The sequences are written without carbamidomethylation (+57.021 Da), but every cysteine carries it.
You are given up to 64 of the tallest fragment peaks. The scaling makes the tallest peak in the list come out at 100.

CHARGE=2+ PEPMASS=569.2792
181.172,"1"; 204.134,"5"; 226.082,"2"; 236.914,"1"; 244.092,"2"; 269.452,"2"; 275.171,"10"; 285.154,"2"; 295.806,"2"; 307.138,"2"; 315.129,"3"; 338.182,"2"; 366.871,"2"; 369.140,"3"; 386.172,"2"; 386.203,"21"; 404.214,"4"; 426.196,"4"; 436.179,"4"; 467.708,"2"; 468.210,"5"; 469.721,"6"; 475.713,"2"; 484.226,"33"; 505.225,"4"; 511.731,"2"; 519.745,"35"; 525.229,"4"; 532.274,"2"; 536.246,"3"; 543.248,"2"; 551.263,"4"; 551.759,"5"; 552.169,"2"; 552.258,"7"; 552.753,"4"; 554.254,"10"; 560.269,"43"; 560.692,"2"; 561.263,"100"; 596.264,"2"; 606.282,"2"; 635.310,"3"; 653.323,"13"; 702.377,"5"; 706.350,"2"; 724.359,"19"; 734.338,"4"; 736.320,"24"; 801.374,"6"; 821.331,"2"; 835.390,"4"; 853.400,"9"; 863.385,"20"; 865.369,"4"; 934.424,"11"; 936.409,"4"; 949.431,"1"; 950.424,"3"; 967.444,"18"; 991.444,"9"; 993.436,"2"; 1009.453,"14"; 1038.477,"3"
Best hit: VANEAVQEAGK, carrying a sodium ion in place of a proton (+21.982 Da) at an undetermined site
How sure: 90%
Organism: Staphylococcus aureus; Measured neutral mass: 1136.544 Da
Assignments:
y2	204.134
y3	275.171
b3	285.154
y4-H2O	386.203
y4	404.214
b4	436.179
y9-NH3(2+)	475.713
y9(2+)	484.226
y10(2+)	519.745
y5	532.274
precursor-H2O(2+)	560.269
b6	606.282
y7	702.377
a7	706.350
b7	734.338
y8-H2O	835.390
y8	853.400
b8	863.385
b9	934.424
y9-H2O	949.431
y9-NH3	950.424
y9	967.444
b10	991.444
y10	1038.477

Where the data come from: The analysed material came from Staphylococcus aureus. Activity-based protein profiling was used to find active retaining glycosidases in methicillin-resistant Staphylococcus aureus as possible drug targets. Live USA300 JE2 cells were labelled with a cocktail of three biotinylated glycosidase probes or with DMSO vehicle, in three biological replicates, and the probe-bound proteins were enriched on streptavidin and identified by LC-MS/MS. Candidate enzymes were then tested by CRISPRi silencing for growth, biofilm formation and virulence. Sample details: strain: USA300 JE2; material: cells; medium: tryptic soy agar with 100 mM MgCl2; time: 24 h growth; extract: streptavidin enrichment of probe-labelled proteins. enzyme=trypsin. Data were collected with CID fragmentation on LTQ Orbitrap.